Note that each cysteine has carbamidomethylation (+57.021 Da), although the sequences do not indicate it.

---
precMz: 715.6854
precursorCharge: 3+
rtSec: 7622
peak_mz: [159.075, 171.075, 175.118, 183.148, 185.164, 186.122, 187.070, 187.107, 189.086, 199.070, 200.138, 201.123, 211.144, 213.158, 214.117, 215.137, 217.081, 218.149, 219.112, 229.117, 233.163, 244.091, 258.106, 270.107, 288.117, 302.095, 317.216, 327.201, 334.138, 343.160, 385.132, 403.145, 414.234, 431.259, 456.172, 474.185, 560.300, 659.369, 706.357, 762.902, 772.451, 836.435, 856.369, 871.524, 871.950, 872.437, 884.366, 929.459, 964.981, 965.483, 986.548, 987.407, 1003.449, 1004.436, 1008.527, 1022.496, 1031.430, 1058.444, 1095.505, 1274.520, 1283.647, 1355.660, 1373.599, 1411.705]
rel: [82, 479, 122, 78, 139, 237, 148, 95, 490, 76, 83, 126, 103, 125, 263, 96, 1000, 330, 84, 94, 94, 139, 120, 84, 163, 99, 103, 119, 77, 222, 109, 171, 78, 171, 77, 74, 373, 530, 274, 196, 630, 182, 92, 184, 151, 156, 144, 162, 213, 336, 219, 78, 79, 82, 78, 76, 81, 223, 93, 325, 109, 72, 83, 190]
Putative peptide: TDADAFLGAFQDVLVENVAK with a sodium ion in place of a proton (+21.982 Da) (unlocalised)
Reliability: good
Marked peaks: internal DA-CO (159.075), internal VL-CO (185.164), internal NV-CO (186.122), internal DA (187.070), a2 (189.086), b2-H2O (199.070), y2-H2O (200.138), y2-NH3 (201.123), internal VL (213.158), internal NV (214.117), b2 (217.081), y2 (218.149), internal AF (219.112), internal VE (229.117), internal EN (244.091), internal ADA (258.106), b3-H2O (270.107), b3 (288.117), internal DAD (302.095), y3 (317.216), internal DAF (334.138), internal VEN (343.160), b4-H2O (385.132), b4 (403.145), y4-NH3 (414.234), y4 (431.259), b5-H2O (456.172), b5 (474.185), y5 (560.300), y6 (659.369), y13++ (706.357), y14++ (762.902), y7 (772.451), y15++ (836.435), y8 (871.524), y16++ (871.950), y17++ (929.459), y18++ (964.981), y18++ isotope (965.483), y9 (1008.527), y19++ (1022.496), b12 (1274.520), y11 (1283.647), b13 (1373.599), y13 (1411.705)

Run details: Protein cleavage by trypsin. For these measurements the instrument was Q Exactive Plus and fragmentation was done by HCD.